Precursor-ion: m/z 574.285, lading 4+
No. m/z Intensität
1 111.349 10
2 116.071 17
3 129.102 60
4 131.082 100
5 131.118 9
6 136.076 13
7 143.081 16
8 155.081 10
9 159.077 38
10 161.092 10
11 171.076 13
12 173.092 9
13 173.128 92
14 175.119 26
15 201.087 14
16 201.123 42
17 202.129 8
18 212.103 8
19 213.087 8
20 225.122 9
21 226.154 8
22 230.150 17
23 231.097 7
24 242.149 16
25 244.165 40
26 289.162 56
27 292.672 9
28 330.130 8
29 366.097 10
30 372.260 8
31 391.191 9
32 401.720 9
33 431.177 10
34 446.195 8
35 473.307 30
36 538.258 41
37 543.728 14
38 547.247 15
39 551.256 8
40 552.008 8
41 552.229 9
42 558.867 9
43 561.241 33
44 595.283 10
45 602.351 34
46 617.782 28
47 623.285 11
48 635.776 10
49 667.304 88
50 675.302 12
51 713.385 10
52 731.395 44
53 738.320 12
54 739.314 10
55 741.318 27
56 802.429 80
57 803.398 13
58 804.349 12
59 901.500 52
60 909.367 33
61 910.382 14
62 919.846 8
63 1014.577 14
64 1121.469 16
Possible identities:
* SAPNGKDYESTEIVAEETKPK as its M+1 isotope (strong)
Mods: none; Intensity explained: 43%; Bonds covered: 9 of 20; From protein: A-kinase anchor protein 5 (AKAP5, P24588); Location: 287-307; Precursor neutral mass: 2293.111 Da (M+1 peak)
Labelled peaks: 244.165 y2, 372.260 y3, 473.307 y4, 602.351 y5, 731.395 y6, 802.429 y7, 401.720 y7++, 901.500 y8, 1014.577 y9, 159.077 b2, 129.102 y1-H2O, 226.154 y2-H2O, 292.672 y5-H2O++, 713.385 y6-H2O, 803.398 y14-H2O++, 538.258 b6-NH3, 131.082 a2, 330.130 int(AEE), 431.177 int(AEET), 136.076 immonium Y

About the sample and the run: Sample origin: Homo sapiens. Dissociation method: HCD.